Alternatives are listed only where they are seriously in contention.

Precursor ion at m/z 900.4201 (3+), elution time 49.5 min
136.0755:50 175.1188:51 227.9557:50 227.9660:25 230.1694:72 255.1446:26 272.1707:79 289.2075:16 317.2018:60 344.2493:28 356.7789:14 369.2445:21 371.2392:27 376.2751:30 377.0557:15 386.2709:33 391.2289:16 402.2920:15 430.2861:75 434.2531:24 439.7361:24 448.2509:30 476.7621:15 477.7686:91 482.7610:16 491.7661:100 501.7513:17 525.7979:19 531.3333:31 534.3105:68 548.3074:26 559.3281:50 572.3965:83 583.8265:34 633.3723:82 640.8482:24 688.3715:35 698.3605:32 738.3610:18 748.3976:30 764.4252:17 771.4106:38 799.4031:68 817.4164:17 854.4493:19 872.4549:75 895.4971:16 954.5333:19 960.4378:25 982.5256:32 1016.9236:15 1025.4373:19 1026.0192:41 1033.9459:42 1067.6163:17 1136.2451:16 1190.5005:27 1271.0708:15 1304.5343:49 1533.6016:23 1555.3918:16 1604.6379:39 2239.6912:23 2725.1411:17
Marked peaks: y1 (175.1188), y2 (272.1707), y3 (371.2392), y5 (633.3723), y6 (748.3976), y8 (960.4378), y10 (1190.5005), y11 (1304.5343), y13 (1533.6016), y14 (1604.6379), y18^2 (1016.9236), b1 (386.2709), b5^2 (391.2289), b6 (895.4971), b6^2 (448.2509), b7 (982.5256), b7^2 (491.7661), b8^2 (548.3074), b9^2 (583.8265), b10^2 (640.8482), b11^2 (698.3605), b17^2 (1033.9459), y2-NH3 (255.1446), b5-NH3 (764.4252), b6-NH3^2 (439.7361), b7-H2O^2 (482.7610), b17-NH3^2 (1025.4373), a7 (954.5333), Imm-Y (136.0755), tag ion (230.1694)
Likeliest peptide: [+229.1629]-RPPSNNSIANDNDDD[-18.0106]DDYVVPR, toss-up; else [+229.1629]-RPPSNNSIANDNDDDD[-18.0106]DYVVPR, toss-up
The fragments leave the site open.
Source protein: BRWD3 (BRWD3, Q9VC96)
Residues: 2112-2133
Organism: Drosophila melanogaster

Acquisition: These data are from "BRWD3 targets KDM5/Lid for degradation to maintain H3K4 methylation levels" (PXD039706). The sample was taken from Drosophila melanogaster. Sample details: material: embryos; time: 18-24 h after egg laying; extract: anti-HA immunoprecipitation; mixed conditions: BRWD3-HA IP and Oregon-R control IP, 3 replicates each. The proteins had been digested by trypsin. Acquisition details: instrument Orbitrap Fusion, fragmentation HCD.